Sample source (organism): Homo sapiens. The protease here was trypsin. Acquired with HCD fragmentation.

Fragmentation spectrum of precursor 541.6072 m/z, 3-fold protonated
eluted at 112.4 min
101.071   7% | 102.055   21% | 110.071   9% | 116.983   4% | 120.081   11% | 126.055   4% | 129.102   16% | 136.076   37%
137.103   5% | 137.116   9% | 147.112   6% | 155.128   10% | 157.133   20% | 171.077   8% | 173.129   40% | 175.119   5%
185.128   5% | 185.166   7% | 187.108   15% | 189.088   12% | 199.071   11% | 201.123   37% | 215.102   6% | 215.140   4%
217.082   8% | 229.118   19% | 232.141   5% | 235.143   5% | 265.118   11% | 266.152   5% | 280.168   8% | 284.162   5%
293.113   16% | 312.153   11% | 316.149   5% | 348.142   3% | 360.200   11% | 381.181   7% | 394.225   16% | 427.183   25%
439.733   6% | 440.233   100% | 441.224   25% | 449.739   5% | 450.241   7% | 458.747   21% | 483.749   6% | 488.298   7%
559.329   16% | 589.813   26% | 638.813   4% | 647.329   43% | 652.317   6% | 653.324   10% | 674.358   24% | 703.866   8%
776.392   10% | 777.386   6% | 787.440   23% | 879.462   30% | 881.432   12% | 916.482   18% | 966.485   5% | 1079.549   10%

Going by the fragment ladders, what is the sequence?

The neutral mass of the precursor (m/z 541.6072, 3+) is 1621.800 Da.

y series | from C-terminus | start H2O + H+ (19.018):
y1 175.119: +156.101 = R
y2 232.141: +57.022 = G
y3 360.200: +128.059 = Q
y4 488.298: +128.098 = K
y5 559.329: +71.031 = A
y6 674.358: +115.029 = D
y7 787.440: +113.082 = L/I
y8 916.482: +129.042 = E
y9 1079.549: +163.067 = Y
Final y -> MH+: 543.26 = a gap, left open

These singly charged ions give only part of the sequence: <543.26>YELDAKQGR. L = Leu or Ile.

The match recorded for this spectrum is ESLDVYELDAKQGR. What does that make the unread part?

The gap of 543.26 is ESLDV, calculated 543.254.
Its calculated mass is 1621.795 Da, and the precursor gives 1621.800.

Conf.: 99%
Identified fragments: y1 = 175.119, y2 = 232.141, y3 = 360.200, y4 = 488.298, y5 = 559.329, y5²⁺ = 280.168, y6 = 674.358, y7 = 787.440, y7²⁺ = 394.225, y8 = 916.482, y8²⁺ = 458.747, y9 = 1079.549, y10²⁺ = 589.813, y11²⁺ = 647.329, y12²⁺ = 703.866, b2 = 217.082, y8-H2O²⁺ = 449.739, y11-NH3²⁺ = 638.813, b2-H2O = 199.071, b3-H2O = 312.153, b4-H2O = 427.183, a1 = 102.055, a2 = 189.088, int. SL-CO = 173.129, int. DV-CO = 187.108, int. SL = 201.123, int. DV = 215.102, int. LD = 229.118, int. YE-CO = 265.118, int. YE = 293.113, int. SLD = 316.149, immonium Q = 101.071, immonium Y = 136.076